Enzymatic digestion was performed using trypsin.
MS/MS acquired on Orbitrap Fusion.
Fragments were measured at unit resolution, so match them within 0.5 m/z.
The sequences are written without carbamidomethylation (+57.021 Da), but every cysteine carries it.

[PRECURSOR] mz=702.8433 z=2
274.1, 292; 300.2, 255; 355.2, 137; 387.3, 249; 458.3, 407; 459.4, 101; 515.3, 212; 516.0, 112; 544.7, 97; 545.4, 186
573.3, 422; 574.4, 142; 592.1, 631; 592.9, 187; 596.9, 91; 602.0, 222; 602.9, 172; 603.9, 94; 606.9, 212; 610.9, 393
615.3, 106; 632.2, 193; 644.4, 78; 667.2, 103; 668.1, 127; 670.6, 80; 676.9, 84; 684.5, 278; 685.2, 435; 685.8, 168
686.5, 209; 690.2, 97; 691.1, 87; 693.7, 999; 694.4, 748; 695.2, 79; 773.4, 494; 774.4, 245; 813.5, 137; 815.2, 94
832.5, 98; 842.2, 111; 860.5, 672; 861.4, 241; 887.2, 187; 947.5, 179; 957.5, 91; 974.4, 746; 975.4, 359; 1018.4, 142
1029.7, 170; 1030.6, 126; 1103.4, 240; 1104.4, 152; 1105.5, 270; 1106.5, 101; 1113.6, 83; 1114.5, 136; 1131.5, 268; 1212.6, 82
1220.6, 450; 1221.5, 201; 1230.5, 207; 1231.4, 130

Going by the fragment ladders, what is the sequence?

Precursor (2+) at m/z 702.8433: neutral mass 1403.672 Da.

Start at 19.018 (water plus a proton) and follow the y series from the C-terminus:
y2 274.1: +255.1 = a gap consistent with R + V
y3 387.3: +113.2 = L/I
y4 458.3: +71.0 = A
y5 573.3: +115.0 = D
y7 773.4: +200.1 = a gap consistent with A + E, or L/I + S, or T + V
y8 860.5: +87.1 = S
y9 974.4: +113.9 = N
y10 1105.5: +131.1 = M
y11 1220.6: +115.1 = D
How far from the last y ion to MH+? 184.1 = a gap consistent with A + L/I, or P + S

For the b series, read from the N-terminus and start from a proton (1.007):
b 300.2: +299.2 = a gap consistent with L/I + W
b 545.4: +245.2 = a gap consistent with M + N
b 632.2: +86.8 = S
b 832.5: +200.3 = a gap consistent with A + E, or L/I + S, or T + V
b 947.5: +115.0 = D
b 1018.4: +70.9 = A
b 1131.5: +113.1 = L/I
b 1230.5: +99.0 = V
How far from the last b ion to MH+ minus water? 156.2 = R

What the steps support is [184.1]DMNS[200.3]DALVR; they leave the rest open. Leu and Ile weigh the same, so both are written L.

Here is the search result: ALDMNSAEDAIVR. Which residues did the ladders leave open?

- AL: calculated 184.121, observed 184.1
- AE: calculated 200.080, observed 200.3
Peptide mass: 1403.671 Da (calculated).

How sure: almost certain
Peak assignments: y2 = 274.1; y3 = 387.3; y4 = 458.3; y5 = 573.3; y7 = 773.4; y8 = 860.5; y9 = 974.4; y10 = 1105.5; y11 = 1220.6; y11²⁺ = 610.9; b3 = 300.2; b5 = 545.4; b6 = 632.2; b8 = 832.5; b9 = 947.5; b10 = 1018.4; b11 = 1131.5; b12 = 1230.5; b6-NH3 = 615.3; b8-NH3 = 815.2; b11-H2O = 1113.6; b11-NH3 = 1114.5; b12-H2O = 1212.6; p-H2O²⁺ = 693.7; y4+i = 459.4; y5+i = 574.4; y7+i = 774.4; y8+i = 861.4; y9+i = 975.4; y10+i = 1106.5; y11+i = 1221.5; b12+i = 1231.4